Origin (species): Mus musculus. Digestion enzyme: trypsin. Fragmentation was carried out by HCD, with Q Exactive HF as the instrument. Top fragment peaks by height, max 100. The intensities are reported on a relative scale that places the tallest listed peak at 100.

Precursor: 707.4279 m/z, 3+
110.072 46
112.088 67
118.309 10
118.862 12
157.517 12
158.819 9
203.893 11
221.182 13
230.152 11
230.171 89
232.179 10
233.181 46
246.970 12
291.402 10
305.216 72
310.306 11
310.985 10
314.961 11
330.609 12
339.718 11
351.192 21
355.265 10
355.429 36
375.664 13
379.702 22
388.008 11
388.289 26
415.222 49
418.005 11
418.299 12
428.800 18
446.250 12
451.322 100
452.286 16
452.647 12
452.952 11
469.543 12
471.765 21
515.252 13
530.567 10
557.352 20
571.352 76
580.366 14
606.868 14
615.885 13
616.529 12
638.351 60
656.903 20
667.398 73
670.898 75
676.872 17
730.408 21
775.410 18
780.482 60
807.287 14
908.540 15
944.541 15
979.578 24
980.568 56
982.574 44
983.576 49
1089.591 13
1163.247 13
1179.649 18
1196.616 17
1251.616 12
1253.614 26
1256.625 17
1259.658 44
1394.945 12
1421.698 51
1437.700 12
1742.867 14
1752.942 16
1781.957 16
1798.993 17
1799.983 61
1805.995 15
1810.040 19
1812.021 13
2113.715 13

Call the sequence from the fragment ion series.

In neutral form, the 3+ precursor at m/z 707.4279 has a mass of 2119.262 Da.

y-ion ladder, read starting at the C-terminus, from H2O plus a proton (19.018):
y1 451.322: +432.304 = K(+304.21)
y2 580.366: +129.044 = E
y3 667.398: +87.032 = S
y4 780.482: +113.084 = L/I
y5 908.540: +128.058 = Q
y6 979.578: +71.038 = A
Mass difference, last y ion to MH+: 1140.69 = unidentified residues

Sequence with mass gaps: [1140.69 Da]AQLSEK[TMTpro]. Mass does not tell L from I, so L stands for either.

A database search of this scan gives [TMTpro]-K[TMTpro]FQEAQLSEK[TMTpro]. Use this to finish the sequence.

[TMTpro]-K[TMTpro]FQE weighs 1140.679, for the gap of 1140.69.
Whole peptide: calculated 2119.246 Da, measured 2119.262.

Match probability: 0.98
Labelled peaks: whole tag = 305.216, y1 = 451.322, b4^2 = 571.352, y2 = 580.366, b5^2 = 606.868, y3 = 667.398, b6^2 = 670.898, y4 = 780.482, y5 = 908.540, y6 = 979.578